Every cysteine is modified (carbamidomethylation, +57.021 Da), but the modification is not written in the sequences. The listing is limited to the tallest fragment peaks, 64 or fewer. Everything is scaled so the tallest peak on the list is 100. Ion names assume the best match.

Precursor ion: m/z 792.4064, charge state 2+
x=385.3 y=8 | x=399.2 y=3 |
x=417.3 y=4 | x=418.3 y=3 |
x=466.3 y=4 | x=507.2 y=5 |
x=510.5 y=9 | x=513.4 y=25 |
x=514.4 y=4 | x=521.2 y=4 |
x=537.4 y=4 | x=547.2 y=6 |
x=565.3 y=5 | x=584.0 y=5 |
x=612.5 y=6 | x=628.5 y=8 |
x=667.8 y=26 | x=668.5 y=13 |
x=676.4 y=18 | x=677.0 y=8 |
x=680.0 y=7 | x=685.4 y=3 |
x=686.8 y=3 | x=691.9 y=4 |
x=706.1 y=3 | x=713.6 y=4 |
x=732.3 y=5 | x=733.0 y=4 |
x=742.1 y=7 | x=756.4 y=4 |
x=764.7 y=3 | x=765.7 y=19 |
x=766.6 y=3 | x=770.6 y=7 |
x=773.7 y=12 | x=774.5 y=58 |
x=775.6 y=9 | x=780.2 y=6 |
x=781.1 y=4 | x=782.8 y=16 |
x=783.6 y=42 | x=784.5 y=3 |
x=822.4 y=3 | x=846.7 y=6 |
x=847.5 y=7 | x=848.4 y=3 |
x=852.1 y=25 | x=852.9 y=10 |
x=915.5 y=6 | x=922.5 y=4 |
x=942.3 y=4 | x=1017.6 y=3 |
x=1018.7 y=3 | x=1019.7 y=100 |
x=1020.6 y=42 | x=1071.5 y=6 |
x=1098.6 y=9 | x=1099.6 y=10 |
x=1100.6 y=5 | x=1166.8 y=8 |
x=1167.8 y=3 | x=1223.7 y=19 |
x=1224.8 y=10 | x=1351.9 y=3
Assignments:
| m/z | ion |
|---|---|
| 1019.7 | y8 |
| 1020.6 | y8+i |
| 783.6 | precursor-H2O²⁺ |
| 513.4 | y4 |
| 1223.7 | y10 |
| 676.4 | y11²⁺ |
| 1224.8 | y10+i |
| 510.5 | y8²⁺ |
| 775.6 | y6 |
| 1166.8 | y9 |
| 628.5 | y5 |
| 385.3 | y3 |
| 612.5 | y10²⁺ |
| 1071.5 | b9 |
| 547.2 | b5-H2O |
| 565.3 | b5 |
| 584.0 | y9²⁺ |
| 514.4 | y4+i |
| 922.5 | y7 |
| 537.4 | a5 |
| 1351.9 | y11 |
| 1167.8 | y9+i |
| 418.3 | b4 |
Match: TMQGFPFFDKPIR
Match confidence: 99%
Modified residues: none; Calculated mass: 1582.7966 Da; Bonds covered: 9 of 12; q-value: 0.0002; Protein match: RRM domain-containing protein (CHLRE_13g566700v5, A0A2K3CZB9); Taxon: Chlamydomonas reinhardtii; Residues whose order the peaks leave open: T1-M2, P11-R13

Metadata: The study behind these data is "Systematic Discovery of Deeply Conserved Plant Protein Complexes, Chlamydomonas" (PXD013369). The biological material was derived from Chlamydomonas reinhardtii. Experimental condition: run type: fraction series; strain: UTEX 2337 (cell wall-less); material: whole cells; extract: nuclear extract (CelLytic PN kit); method: size exclusion fractionation (BioSep-SEC-s4000), Orbitrap Fusion; fraction: 27. Digestion of the proteins employed trypsin. The fragment scans are low resolution (about ±0.5 m/z).